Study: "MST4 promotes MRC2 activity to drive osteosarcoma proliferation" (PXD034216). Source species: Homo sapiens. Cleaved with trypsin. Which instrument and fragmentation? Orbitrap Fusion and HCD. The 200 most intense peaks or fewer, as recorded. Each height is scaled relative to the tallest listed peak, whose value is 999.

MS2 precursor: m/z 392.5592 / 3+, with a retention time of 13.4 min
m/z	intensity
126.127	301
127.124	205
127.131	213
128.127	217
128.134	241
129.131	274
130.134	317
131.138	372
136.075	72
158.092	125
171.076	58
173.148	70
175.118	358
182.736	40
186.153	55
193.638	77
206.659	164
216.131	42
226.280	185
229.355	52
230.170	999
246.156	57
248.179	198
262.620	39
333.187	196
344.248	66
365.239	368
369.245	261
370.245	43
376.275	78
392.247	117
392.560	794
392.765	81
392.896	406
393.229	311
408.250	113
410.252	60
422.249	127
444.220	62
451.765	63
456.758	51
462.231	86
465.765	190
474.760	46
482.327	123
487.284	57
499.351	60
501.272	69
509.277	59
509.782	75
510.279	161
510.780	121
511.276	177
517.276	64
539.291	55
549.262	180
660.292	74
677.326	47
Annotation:
mz,ion
126.127,reporter
127.124,reporter
127.131,reporter
128.127,reporter
128.134,reporter
129.131,reporter
130.134,reporter
131.138,reporter
158.092,y1-NH3
175.118,y1
193.638,b1^2
230.170,whole tag
246.156,y2
333.187,y3
392.560,prec^3
392.896,prec^3 isotope
393.229,prec^3 2nd isotope
422.249,b5^2
444.220,y4-H2O
456.758,b6-H2O^2
462.231,y4
465.765,b6^2
482.327,b2-NH3
499.351,b2
501.272,b7^2
549.262,y5
660.292,y6-NH3
677.326,y6
Possible identities: {"(tmt)-RLQSESAR": 0.99}
Formula: C45[13C]4H87N16[15N]O16
Precursor error: -5.4 ppm
Matched intensity: 68%
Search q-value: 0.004
Protein match: Pleckstrin homology-like domain family B member 1 (PHLDB1, Q86UU1)
Species: Homo sapiens
Measured neutral mass: 1174.656 Da